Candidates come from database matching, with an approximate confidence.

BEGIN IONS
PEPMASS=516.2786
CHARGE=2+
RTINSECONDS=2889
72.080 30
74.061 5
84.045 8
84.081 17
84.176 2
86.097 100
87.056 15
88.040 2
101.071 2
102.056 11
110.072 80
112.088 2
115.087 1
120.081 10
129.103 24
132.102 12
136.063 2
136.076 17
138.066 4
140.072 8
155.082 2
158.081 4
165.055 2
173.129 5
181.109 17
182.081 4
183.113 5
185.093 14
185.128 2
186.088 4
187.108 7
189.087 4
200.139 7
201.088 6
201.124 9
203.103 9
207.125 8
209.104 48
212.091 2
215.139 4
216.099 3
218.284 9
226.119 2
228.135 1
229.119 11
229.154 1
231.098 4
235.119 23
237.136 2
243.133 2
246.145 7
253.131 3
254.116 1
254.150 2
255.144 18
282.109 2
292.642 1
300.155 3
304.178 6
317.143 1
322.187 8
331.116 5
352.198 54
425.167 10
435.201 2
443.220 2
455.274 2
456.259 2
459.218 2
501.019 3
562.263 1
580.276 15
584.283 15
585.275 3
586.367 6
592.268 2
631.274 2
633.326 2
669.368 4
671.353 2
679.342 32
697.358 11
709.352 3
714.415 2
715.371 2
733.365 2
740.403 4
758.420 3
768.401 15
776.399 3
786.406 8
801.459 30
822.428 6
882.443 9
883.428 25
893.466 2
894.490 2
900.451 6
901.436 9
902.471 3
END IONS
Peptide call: ETSQRLANL
Match confidence: high, 99%
Calculated mass: 1030.5407 Da
Error: +1.9 ppm
Matched intensity: 35%
Bond coverage: 6 of 8
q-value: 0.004
Observed mass: 1030.543 Da
Stretches of unproven order: E1-T2, R5-L6
Annotation:
Imm-L/I 86.097
y7 801.459
b8-NH3 883.428
b7-H2O 768.401
b5-H2O 584.283
Imm-N 87.056
y1 132.102
b6-H2O 697.358
a1 102.056
y2-NH3 229.119
b8-H2O 882.443
a2 203.103
Imm-E-H2O 84.045
b7 786.406
y2 246.145
y5 586.367
b8 900.451
Imm-T 74.061
b2 231.098
y3-NH3 300.155
b6 715.371
Imm-Q 101.071
y6 714.415
internal-RLAN 455.274
Imm-R-NH3 112.088
y2-H2O 228.135
b5-H2O 2+ 292.642
internal-TSQ 317.143

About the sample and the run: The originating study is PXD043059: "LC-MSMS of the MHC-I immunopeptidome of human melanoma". Sample organism: Homo sapiens. The sample: extract: MHC class I immunoprecipitated peptides. The samples were not digested with a protease. Data were collected on orbitrap.